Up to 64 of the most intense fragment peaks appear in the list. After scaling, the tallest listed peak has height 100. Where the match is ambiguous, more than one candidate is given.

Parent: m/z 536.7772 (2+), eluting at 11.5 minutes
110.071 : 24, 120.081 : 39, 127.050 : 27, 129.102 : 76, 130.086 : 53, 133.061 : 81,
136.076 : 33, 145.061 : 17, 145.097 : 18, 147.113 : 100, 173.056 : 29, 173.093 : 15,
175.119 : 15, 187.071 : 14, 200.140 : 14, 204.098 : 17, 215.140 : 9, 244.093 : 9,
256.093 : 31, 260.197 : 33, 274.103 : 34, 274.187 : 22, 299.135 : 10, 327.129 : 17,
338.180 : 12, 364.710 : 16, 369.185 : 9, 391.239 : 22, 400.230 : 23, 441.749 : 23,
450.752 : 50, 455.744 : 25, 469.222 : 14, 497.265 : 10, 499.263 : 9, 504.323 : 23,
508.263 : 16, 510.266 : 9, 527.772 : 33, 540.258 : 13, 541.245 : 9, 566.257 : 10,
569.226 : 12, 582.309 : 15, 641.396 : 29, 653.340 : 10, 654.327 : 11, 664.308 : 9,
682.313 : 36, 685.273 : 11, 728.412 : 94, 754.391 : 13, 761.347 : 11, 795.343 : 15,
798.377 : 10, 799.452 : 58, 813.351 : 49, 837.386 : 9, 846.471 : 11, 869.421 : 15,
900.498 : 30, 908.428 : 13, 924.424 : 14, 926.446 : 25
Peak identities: y1+ 147.113 | y2+ 260.197 | y3+ 391.239 | y4+ 504.323 | y6+ 728.412 | y6++ 364.710 | y7+ 799.452 | y7++ 400.230 | y8+ 900.498 | y8++ 450.752 | y9++ 508.263 | b2+ 173.056 | b3+ 274.103 | b6+ 569.226 | b7+ 682.313 | b8+ 813.351 | b9+ 926.446 | y1-H2O+ 129.102 | y1-NH3+ 130.086 | y8-H2O++ 441.749 | y9-H2O++ 499.263 | b3-H2O+ 256.093 | b4-H2O+ 327.129 | b7-H2O+ 664.308 | b8-H2O+ 795.343 | b9-H2O+ 908.428 | a2+ 145.061 | precursor-H2O++ 527.772 | internal-TA-CO 145.097 | internal-TA 173.093 | internal-SHL 338.180 | internal-SHLM 469.222 | immonium H 110.071
Top hit: GDTASHLMIK
Posterior probability: 0.99
PTMs: none | Share of listed intensity explained: 66% | Backbone bonds with an ion: 8 of 9 | Observed mass: 1071.540 Da | Stretches of unproven order: S5-H6

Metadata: Material from Scophthalmus maximus was analysed. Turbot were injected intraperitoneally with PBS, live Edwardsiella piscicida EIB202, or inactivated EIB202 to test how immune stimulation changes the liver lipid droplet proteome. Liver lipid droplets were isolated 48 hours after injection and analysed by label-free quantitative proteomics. Proteins were proteolysed with trypsin. Spectra from Q Exactive HF, fragmentation method HCD.